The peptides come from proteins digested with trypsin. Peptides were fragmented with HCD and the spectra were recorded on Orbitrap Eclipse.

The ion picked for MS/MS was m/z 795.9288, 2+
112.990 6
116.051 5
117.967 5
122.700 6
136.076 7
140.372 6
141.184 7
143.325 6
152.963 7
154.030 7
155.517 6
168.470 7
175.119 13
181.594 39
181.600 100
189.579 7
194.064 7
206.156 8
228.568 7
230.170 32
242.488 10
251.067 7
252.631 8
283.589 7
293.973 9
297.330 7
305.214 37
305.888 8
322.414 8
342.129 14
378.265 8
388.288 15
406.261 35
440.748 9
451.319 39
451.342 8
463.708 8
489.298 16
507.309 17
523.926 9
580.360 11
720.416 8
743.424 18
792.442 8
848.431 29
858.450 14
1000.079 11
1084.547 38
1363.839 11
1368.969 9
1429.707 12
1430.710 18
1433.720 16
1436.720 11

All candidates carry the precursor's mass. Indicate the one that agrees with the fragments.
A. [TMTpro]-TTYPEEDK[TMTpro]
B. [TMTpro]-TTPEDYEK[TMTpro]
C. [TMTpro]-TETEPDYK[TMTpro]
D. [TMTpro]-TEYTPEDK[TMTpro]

It's B: [TMTpro]-TTPEDYEK[TMTpro]. Matches among the b and y ions: 4 for A, 8 for B, 2 for C and 3 for D.

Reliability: 99%
Ions assigned:
451.319 y1
580.360 y2
743.424 y3
858.450 y4
1084.547 y6
406.261 b1
507.309 b2
848.431 b5
489.298 b2-H2O
378.265 a1
342.129 internal-PED
136.076 immonium Y
305.214 whole tag